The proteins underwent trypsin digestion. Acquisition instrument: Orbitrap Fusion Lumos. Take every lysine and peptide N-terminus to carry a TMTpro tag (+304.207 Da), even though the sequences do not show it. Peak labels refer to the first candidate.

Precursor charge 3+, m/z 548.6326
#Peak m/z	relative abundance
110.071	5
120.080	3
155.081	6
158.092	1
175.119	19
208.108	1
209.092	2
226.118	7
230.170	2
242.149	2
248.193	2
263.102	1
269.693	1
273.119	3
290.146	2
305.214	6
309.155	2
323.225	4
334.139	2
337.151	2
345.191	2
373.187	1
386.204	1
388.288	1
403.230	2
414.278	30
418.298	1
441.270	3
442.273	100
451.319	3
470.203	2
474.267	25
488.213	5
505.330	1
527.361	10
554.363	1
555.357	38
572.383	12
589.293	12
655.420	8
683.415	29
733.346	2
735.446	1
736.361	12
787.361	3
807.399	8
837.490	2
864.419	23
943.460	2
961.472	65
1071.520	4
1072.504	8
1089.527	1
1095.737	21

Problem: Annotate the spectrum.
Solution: y1 (175.12) | y2 (290.15) | y3 (403.23) | y4 (474.27) | y5 (589.29) | y6 (736.36) | y7 (807.40) | y8 (864.42) | y9 (961.47) | y10 (1089.53) | b1 (442.27) | b2 (555.36) | b3 (683.42) | b5 (837.49) | y1-NH3 (158.09) | y2-NH3 (273.12) | y3-NH3 (386.20) | y9-H2O (943.46) | y10-H2O (1071.52) | y10-NH3 (1072.50) | a1 (414.28) | a2 (527.36) | a3 (655.42) | int. PG (155.08) | int. QP (226.12) | int. IQ (242.15) | int. FD (263.10) | int. AFD (334.14) | int. PGAF (373.19) | int. PGAFD (488.21) | immonium H (110.07) | immonium F (120.08) | tag ion (305.21)

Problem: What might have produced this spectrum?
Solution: {"HIQPGAFDALDR": "99%"}

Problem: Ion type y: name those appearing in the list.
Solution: y1, y2, y3, y4, y5, y6, y7, y8, y9 and y10.

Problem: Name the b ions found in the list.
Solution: b1, b2, b3 and b5.

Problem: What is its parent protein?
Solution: Vasorin (Vasn, Q9CZT5), residues 139 to 150.

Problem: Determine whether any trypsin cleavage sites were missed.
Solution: Zero.